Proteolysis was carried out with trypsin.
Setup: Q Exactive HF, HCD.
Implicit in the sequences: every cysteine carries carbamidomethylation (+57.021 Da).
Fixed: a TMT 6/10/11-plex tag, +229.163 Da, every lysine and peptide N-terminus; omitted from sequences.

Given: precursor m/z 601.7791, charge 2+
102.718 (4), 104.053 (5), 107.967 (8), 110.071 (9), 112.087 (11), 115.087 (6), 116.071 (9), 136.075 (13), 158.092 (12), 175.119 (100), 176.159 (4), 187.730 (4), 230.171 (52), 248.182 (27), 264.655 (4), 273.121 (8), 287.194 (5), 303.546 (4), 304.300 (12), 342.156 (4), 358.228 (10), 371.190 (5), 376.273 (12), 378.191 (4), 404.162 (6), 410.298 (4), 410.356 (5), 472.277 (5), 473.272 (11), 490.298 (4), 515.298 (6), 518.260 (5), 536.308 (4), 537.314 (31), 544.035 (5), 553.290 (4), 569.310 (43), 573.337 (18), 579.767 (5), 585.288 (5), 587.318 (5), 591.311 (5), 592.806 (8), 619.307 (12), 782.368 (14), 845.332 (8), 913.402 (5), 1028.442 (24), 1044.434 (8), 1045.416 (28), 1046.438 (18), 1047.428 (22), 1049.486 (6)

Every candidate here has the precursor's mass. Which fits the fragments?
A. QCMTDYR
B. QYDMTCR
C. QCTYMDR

The answer is C. Matching the b and y ions to the spectrum gives 5 for A, 4 for B and 8 for C.

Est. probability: 0.98
Fragment matches: 104.053 imm(M), 112.087 imm(R-17), 136.075 imm(Y), 158.092 y1-17, 175.119 y1, 230.171 cleaved tag, 273.121 y2-17, 358.228 b1, 404.162 y3-17, 518.260 b2, 591.311 a3, 619.307 b3, 782.368 b4, 845.332 y6, 913.402 b5, 1028.442 b6